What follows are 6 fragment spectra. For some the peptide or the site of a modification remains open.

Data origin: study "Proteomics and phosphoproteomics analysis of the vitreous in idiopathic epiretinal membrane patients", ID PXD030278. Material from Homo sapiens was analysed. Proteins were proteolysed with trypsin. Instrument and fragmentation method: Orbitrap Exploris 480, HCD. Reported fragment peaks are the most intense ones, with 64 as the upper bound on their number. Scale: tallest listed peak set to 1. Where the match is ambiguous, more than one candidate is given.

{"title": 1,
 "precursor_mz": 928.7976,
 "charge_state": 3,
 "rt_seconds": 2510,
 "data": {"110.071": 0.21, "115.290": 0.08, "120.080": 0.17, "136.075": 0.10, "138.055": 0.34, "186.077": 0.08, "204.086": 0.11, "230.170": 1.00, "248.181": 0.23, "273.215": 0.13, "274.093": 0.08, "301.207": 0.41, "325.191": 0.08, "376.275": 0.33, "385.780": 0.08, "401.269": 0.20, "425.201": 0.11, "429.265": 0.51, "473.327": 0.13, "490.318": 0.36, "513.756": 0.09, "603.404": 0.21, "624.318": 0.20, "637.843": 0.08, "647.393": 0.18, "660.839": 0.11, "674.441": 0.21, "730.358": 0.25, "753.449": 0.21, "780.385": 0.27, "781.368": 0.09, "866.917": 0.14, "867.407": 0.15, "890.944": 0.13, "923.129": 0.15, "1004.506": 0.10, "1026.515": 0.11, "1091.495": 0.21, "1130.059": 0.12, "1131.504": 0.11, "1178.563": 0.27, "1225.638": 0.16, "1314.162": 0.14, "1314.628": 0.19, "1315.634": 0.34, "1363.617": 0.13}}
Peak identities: 120.080 (imm. F); 230.170 (whole tag); 273.215 (a1); 301.207 (b1); 376.275 (y1); 401.269 (a2); 429.265 (b2); 490.318 (y3); 603.404 (y4); 624.318 (y9++); 674.441 (y5); 730.358 (y11++); 753.449 (b5); 866.917 (y14++); 923.129 (precursor-NH3+++); 1130.059 (y19++); 1178.563 (y20++)
Shortlist:
1. (+229.16)-AQPVQVAEGSEPDSFWEALGGK(+229.16) and an aluminium ion in place of three protons (+23.958 Da), position not fixed by the fragments: good

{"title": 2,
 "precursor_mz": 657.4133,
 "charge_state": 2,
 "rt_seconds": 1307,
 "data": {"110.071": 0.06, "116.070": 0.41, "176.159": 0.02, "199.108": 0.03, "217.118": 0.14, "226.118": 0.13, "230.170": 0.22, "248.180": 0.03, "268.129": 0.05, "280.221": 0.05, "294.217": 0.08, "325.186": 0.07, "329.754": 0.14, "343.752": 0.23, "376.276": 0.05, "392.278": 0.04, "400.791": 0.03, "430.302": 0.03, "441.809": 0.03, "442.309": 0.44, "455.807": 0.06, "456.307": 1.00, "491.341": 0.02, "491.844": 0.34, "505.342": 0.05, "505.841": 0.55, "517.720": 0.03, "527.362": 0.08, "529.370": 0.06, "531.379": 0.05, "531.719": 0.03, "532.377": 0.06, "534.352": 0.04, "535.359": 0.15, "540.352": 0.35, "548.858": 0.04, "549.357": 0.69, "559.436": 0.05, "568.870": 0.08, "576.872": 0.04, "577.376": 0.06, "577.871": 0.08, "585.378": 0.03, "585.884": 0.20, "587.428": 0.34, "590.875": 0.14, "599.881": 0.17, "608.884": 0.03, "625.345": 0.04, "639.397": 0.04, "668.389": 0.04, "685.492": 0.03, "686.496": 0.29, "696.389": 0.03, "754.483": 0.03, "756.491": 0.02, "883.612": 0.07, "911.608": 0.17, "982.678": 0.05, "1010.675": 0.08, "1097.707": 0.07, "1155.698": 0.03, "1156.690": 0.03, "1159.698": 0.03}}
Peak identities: 116.070 (y1); 199.108 (y2-H2O); 217.118 (y2); 226.118 (internal PQ); 230.170 (whole tag); 325.186 (internal VPQ); 456.307 (b4++); 505.841 (b5++); 540.352 (b6-H2O++); 549.357 (b6++); 559.436 (a1); 587.428 (b1); 590.875 (b7-H2O++); 599.881 (b7++); 686.496 (b2); 883.612 (a4); 911.608 (b4); 982.678 (a5); 1010.675 (b5); 1097.707 (b6)
Shortlist:
1. (+229.16)-K(+229.16)VPQVSTP: firm

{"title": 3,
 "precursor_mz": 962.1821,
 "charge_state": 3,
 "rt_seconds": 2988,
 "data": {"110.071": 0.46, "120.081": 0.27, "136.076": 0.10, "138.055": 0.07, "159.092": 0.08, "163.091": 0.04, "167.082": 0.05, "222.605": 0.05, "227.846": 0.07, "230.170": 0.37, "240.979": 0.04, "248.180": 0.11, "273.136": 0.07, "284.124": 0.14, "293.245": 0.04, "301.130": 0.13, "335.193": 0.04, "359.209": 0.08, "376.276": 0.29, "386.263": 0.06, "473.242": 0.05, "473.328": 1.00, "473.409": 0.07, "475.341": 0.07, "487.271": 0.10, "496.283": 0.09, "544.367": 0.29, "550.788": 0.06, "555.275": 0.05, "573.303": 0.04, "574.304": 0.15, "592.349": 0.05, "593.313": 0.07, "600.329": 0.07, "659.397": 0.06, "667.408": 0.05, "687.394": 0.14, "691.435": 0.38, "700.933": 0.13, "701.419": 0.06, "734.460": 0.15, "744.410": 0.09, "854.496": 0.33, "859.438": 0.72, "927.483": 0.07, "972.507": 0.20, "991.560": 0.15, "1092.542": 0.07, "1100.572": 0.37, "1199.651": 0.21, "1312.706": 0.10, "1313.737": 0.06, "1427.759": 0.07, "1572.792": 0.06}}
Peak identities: 110.071 (imm. H); 120.081 (imm. F); 136.076 (imm. Y); 230.170 (whole tag); 273.136 (internal HY-CO); 301.130 (internal HY); 359.209 (b1); 376.276 (y1); 473.328 (y2); 487.271 (b2); 496.283 (y6++); 544.367 (y3); 574.304 (b3); 659.397 (a4); 687.394 (b4); 691.435 (y4); 744.410 (b5); 854.496 (y5); 859.438 (b6); 972.507 (b7); 991.560 (y6); 1100.572 (b8); 1199.651 (b9); 1427.759 (b11); 1572.792 (y11)
Shortlist:
1. (+229.16)-EQSIGDIQVLN(+0.98)GYFVHYFAPK(+229.16): good

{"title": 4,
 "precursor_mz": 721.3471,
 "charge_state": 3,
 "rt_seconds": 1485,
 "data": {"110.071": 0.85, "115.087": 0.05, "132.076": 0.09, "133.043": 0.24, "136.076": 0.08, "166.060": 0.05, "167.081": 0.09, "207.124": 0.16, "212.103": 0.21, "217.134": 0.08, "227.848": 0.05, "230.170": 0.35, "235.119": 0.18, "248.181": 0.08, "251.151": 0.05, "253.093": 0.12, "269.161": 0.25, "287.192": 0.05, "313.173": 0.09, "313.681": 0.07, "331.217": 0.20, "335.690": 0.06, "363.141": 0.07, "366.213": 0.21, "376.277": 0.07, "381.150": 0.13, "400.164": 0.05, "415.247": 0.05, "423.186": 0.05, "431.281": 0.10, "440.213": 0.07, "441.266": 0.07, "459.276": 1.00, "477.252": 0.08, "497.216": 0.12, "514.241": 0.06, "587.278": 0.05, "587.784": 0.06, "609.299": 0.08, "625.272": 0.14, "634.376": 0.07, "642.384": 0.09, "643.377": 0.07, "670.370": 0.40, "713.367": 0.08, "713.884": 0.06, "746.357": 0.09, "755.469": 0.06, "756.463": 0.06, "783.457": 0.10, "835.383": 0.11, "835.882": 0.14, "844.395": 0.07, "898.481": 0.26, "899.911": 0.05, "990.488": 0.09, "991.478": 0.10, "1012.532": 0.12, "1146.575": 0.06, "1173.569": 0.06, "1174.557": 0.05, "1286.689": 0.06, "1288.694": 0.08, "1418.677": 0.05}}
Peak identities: 110.071 (imm. H); 133.043 (imm. C(cam)); 207.124 (internal PH-CO); 212.103 (internal PN); 230.170 (whole tag); 235.119 (internal PH); 251.151 (y2-H2O); 253.093 (internal HD); 269.161 (y2); 331.217 (b1); 366.213 (y3); 381.150 (internal HDQ); 400.164 (internal FHD); 431.281 (a2); 440.213 (internal PNLD); 441.266 (b2-H2O); 459.276 (b2); 497.216 (internal PFHD); 609.299 (y5); 625.272 (internal PFHDQ); 670.370 (b4); 746.357 (y6); 783.457 (b5); 898.481 (b6); 990.488 (y8); 1012.532 (b7)
Shortlist:
1. (+229.16)-TQPNLDNC(+57.02)PFHDQPHL: firm

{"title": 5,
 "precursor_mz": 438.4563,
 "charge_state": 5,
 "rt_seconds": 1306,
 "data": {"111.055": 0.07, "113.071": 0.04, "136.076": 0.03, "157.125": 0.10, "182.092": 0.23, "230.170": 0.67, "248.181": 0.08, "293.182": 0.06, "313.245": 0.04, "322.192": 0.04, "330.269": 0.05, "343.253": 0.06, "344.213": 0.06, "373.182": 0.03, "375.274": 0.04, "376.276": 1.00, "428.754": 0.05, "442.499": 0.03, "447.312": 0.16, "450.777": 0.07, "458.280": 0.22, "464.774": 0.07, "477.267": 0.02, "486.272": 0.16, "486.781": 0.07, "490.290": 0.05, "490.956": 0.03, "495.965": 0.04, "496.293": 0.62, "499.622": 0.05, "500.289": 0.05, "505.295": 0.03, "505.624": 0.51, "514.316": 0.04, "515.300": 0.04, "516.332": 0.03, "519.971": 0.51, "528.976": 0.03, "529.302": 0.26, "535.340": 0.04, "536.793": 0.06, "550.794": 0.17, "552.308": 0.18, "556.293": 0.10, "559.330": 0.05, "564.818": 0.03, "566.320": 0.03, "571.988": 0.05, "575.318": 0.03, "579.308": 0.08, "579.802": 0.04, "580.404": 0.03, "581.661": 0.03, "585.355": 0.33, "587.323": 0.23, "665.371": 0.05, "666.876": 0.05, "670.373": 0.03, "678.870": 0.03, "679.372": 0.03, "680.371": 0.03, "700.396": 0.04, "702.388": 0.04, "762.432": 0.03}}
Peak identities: 230.170 (whole tag); 293.182 (y4-H2O++); 343.253 (b1); 376.276 (y1); 428.754 (b5++); 447.312 (y2); 458.280 (b2); 477.267 (b6-H2O++); 486.272 (b6++); 505.624 (b9+++); 516.332 (y3); 529.302 (b10+++); 550.794 (b7++); 559.330 (a3); 579.308 (b8++); 585.355 (y4-H2O); 587.323 (b3); 666.876 (y9++)
Shortlist:
1. (+229.16)-LDELRDEGK(+229.16)ASS(-18.01)AK(+229.16): fair
2. (+229.16)-LDELRDEGK(+229.16)AS(-18.01)SAK(+229.16): speculative
The peaks do not settle the modification site.

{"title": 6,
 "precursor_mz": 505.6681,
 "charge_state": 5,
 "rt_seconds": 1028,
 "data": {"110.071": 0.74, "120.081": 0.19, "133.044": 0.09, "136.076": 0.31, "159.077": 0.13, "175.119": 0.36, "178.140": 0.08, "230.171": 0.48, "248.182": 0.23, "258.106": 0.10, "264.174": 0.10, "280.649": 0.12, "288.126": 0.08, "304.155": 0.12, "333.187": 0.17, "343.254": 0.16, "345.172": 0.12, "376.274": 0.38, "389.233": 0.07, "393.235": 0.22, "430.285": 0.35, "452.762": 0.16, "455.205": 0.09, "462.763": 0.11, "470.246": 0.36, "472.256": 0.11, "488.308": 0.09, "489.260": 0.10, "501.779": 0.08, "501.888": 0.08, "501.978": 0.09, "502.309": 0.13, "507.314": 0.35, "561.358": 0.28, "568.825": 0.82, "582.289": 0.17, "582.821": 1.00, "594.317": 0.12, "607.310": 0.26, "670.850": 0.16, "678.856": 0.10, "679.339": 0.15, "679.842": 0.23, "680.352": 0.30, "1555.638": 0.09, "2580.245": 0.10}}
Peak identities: 110.071 (imm. H); 136.076 (imm. Y); 175.119 (y1); 230.171 (whole tag); 304.155 (y5++); 333.187 (y3); 452.762 (b6++); 470.246 (y4); 489.260 (internal IHHT); 582.821 (b8++); 607.310 (y5)
Shortlist:
1. (+229.16)-AGNYLRPYPVGEQEIHHTGR isolated at M+1: good